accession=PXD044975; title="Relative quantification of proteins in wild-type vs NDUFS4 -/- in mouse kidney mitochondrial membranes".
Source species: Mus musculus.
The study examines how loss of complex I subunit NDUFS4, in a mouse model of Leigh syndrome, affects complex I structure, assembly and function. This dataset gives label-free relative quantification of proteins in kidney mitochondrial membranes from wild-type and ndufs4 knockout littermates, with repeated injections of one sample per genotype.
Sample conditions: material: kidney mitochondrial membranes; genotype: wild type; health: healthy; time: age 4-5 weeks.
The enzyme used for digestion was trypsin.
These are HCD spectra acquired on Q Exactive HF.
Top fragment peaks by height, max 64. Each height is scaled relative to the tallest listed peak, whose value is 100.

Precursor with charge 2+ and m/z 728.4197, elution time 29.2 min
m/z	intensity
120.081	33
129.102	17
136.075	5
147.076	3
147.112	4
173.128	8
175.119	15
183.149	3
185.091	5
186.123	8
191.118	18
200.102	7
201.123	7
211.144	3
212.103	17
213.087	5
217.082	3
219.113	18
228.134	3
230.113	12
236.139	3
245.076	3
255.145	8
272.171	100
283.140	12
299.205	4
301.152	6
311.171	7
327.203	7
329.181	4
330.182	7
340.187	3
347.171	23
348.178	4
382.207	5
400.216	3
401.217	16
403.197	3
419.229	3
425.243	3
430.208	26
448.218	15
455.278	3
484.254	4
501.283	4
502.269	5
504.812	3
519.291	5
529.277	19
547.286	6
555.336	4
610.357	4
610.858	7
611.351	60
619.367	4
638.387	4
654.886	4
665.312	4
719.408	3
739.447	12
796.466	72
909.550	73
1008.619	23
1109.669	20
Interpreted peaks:
- 175.119: y1+ +R
- 272.171: y2+ +P
- 401.217: y3+ +E
- 611.351: y5+ +PI
- 739.447: y6+ +K
- 796.466: y7+ +G
- 909.550: y8+ +I
- 455.278: y8++
- 1008.619: y9+ +V
- 504.812: y9++
- 1109.669: y10+ +T
- 555.336: y10++
- 619.367: y11++ +Q
- 654.886: y12++ +A
- 219.113: b2+ +FA
- 347.171: b3+ +Q
- 448.218: b4+ +T
- 547.286: b5+ +V
- 255.145: y2-NH3+
- 610.357: y11-H2O++
- 610.858: y11-NH3++
- 430.208: b4-H2O+
- 529.277: b5-H2O+
- 191.118: a2+
- 519.291: a5+
- 719.408: p-H2O++
- 173.128: int. TV-CO
- 183.149: int. PI-CO
- 186.123: int. GK
- 200.102: int. AQ
- 201.123: int. TV
- 211.144: int. PI
- 212.103: int. QT-H2O
- 230.113: int. QT
- 283.140: int. AQT-H2O
- 299.205: int. IGK
- 301.152: int. AQT
- 311.171: int. QTV-H2O
- 329.181: int. QTV
- 340.187: int. PIE
- 400.216: int. AQTV
- 120.081: F immonium
Proposed peptide: FAQTVIGKPIEPR
ID confidence: near certain, 99%
PTMs: none | Formula: C67H110N18O18 | Intensity explained: 87% | Bond coverage: 11 of 12 | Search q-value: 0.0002 | Taxon: Mus musculus | Neutral mass: 1454.825 Da | Residues whose order the peaks leave open: P9-I10